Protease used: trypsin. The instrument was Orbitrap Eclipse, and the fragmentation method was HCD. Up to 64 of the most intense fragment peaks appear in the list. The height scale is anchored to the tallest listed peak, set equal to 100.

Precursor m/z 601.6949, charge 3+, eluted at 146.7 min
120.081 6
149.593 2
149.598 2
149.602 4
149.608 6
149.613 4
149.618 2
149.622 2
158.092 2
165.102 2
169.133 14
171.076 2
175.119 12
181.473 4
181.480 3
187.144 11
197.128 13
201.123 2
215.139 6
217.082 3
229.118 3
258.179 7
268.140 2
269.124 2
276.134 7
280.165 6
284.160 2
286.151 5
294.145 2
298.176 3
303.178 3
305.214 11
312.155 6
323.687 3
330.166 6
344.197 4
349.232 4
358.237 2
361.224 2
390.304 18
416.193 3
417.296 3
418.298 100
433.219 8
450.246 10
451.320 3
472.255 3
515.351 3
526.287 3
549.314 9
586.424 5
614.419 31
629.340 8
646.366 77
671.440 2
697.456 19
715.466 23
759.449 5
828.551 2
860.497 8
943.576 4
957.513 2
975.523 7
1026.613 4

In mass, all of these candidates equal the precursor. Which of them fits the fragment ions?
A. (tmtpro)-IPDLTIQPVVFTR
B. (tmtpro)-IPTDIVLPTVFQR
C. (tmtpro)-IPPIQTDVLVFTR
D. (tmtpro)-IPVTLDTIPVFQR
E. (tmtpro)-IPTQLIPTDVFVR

Answer: D
Ion types: b and y; matched: 3 for A, 8 for B, 3 for C, 15 for D and 3 for E.

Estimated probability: 0.99
Assigned peaks: 418.30: b1 | 646.37: y5 | 614.42: b3 | 715.47: b4 | 697.46: b4-H2O | 390.30: a1 | 169.13: internal PV-CO | 197.13: internal PV | 175.12: y1 | 305.21: cleaved tag | 187.14: internal TL-CO | 450.25: y3 | 549.31: y4 | 433.22: y3-NH3 | 629.34: y5-NH3 | 860.50: y7 | 276.13: internal FQ | 975.52: y8 | 330.17: internal TLD | 280.17: internal PVT-H2O | 120.08: immonium F | 215.14: internal TL | 312.16: internal TLD-H2O | 586.42: a3 | 759.45: y6 | 286.15: y2-NH3 | 1026.61: b7-H2O | 344.20: internal PVF | 943.58: b6 | 515.35: b2 | 217.08: internal DT | 526.29: internal PVTLD | 298.18: internal PVT | 472.26: internal PVFQ | 229.12: internal LD | 303.18: y2 | 323.69: y5++ | 158.09: y1-NH3 | 828.55: b5 | 957.51: y8-H2O | 201.12: internal VT